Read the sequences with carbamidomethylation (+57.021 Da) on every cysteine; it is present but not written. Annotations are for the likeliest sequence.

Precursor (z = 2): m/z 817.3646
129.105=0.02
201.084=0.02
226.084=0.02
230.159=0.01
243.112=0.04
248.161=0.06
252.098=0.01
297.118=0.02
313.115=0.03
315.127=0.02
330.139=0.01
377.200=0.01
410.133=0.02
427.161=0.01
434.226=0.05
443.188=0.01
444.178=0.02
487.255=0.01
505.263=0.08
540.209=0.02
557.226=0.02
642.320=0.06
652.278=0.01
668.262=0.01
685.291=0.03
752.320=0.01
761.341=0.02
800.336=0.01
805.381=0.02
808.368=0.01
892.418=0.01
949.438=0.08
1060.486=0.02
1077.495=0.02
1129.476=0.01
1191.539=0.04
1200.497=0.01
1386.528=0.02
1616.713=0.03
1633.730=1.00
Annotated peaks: 248.161 (y2 +TK) | 377.200 (y3 +E) | 434.226 (y4 +G) | 505.263 (y5 +A) | 642.320 (y6 +H) | 805.381 (y7 +Y) | 892.418 (y8 +S) | 949.438 (y9 +G) | 1077.495 (y10 +Q) | 1191.539 (y11 +N) | 201.084 (b2 +(ac)-AS) | 315.127 (b3 +N) | 443.188 (b4 +Q) | 557.226 (b5 +N) | 685.291 (b6 +Q) | 1129.476 (b10) | 1200.497 (b11 +A) | 487.255 (y5-H2O) | 1060.486 (y10-NH3) | 752.320 (y14-NH3++) | 297.118 (b3-H2O) | 540.209 (b5-NH3) | 668.262 (b6-NH3) | 808.368 (prec-H2O++) | 330.139 (internal-SNQ)
Peptide: (ac)-ASNQNQGSYHAGETK
Confidence: 0.99
Mods: acetylation on the N-terminus
Monoisotopic mass: 1632.7128 Da
Bond coverage: 12 of 14
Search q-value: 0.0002
Observed mass: 1632.715 Da

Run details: Experimental condition: organism: Hordeum vulgare; material: seed embryo; extract: phosphopeptide enrichment (HAMMOC). Enzymatic digestion was performed using trypsin. These spectra were measured on TripleTOF 5600.